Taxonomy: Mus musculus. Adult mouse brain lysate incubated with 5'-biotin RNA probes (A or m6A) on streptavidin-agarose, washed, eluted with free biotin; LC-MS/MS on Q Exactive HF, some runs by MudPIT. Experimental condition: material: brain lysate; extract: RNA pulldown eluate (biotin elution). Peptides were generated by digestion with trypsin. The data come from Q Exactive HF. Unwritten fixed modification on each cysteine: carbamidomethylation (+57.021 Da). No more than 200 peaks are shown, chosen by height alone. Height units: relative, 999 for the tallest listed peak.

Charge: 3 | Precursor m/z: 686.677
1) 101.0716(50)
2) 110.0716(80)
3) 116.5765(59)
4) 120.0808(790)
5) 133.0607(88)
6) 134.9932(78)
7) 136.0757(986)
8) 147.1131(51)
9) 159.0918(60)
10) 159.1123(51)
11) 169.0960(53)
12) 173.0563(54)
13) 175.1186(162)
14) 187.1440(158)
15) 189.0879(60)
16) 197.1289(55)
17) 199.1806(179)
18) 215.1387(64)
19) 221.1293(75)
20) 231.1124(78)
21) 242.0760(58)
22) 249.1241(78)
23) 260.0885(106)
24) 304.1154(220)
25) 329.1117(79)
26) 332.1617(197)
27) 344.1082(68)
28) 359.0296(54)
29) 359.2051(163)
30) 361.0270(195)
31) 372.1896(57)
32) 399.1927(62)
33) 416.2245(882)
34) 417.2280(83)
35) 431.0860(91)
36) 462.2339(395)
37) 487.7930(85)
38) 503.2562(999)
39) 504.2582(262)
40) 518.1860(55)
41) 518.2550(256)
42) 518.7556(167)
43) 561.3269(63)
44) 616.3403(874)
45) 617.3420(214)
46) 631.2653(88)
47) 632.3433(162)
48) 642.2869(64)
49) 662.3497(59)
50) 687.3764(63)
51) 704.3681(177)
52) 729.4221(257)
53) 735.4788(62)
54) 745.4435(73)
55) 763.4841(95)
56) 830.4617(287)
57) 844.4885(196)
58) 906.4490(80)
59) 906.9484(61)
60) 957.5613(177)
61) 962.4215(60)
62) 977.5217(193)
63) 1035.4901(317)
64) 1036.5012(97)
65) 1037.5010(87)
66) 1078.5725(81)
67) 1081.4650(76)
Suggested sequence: DGSSGGGIYSVTFTLISGPSR
How sure: 99%
Formula: C89H140N24O32; Monoisotopic mass: 2057.0065 Da; Share of listed intensity explained: 63%; Backbone bonds with an ion: 13 of 20; Order not shown by the fragments: D1-G2, S4-G7, Y9-V11, P19-S20
Annotation: 120.0808 is immonium F, 136.0757 is immonium Y, 173.0563 is b2+, 175.1186 is y1+, 187.1440 is TL-CO internal, 197.1289 is TL-H2O internal, 215.1387 is TL internal, 221.1293 is TF-CO internal, 231.1124 is TF-H2O internal, 242.0760 is b3-H2O+, 249.1241 is TF internal, 260.0885 is b3+, 329.1117 is b4-H2O+, 359.2051 is y3+, 399.1927 is y4-NH3+, 416.2245 is y4+, 417.2280 is y4+ isotope, 503.2562 is y5+, 504.2582 is y5+ isotope, 518.1860 is b7+, 616.3403 is y6+, 617.3420 is y6+ isotope, 631.2653 is b8+, 729.4221 is y7+, 830.4617 is y8+, 962.4215 is b11-H2O+, 977.5217 is y9+, 1078.5725 is y10+, 1081.4650 is b12+